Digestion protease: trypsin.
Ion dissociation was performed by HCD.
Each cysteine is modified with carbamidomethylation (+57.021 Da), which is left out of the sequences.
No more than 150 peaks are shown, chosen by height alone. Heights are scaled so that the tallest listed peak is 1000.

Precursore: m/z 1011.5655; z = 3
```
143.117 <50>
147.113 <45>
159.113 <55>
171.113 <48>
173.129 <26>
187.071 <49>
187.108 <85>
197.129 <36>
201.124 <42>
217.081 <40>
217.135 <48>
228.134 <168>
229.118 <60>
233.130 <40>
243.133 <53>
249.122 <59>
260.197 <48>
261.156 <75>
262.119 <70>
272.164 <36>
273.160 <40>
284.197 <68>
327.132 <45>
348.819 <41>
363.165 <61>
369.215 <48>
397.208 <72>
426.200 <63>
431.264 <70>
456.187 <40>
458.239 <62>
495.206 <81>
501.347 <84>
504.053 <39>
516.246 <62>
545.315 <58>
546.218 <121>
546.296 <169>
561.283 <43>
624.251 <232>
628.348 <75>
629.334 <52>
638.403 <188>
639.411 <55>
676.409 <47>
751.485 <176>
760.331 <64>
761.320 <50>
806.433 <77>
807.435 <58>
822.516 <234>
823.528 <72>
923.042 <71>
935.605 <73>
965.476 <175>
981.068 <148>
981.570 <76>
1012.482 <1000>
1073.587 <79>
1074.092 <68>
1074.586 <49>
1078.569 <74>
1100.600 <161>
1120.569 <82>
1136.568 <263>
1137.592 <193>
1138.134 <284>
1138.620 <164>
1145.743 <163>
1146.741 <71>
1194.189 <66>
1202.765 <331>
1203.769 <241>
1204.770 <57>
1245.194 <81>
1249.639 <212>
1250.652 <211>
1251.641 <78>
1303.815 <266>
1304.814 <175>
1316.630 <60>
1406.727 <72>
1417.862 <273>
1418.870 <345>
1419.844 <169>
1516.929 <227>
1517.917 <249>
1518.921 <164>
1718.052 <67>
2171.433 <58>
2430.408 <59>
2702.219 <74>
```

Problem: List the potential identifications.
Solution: GIINFTLGAGEN(deam)GATVVNTGPLLAIHQILK
Estimated probability: 0.90

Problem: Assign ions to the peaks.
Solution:
147.113  y1 +K
260.197  y2 +L
501.347  y4 +QI
638.403  y5 +H
751.485  y6 +I
822.516  y7 +A
935.605  y8 +L
1145.743  y10 +PL
1202.765  y11 +G
1303.815  y12 +T
1417.862  y13 +N
1516.929  y14 +V
923.042  y18++
1073.587  y21++ +GEN(deam)
1194.189  y24++ +LGA
171.113  b2 +GI
284.197  b3 +I
545.315  b5 +NF
1316.630  b14
1100.600  y22-NH3++
628.348  b6-H2O
629.334  b6-NH3
143.117  a2
272.164  int(TLG)
363.165  int(NFT)
369.215  int(TGPL)
639.411  y5 13C
1074.092  y21++ 13C
1074.586  y21++ 13C2
1146.741  y10 13C
1203.769  y11 13C
1204.770  y11 13C2
1304.814  y12 13C
1418.870  y13 13C

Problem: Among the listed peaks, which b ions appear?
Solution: b2, b3, b5 and b14.

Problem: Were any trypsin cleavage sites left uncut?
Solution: The peptide contains none.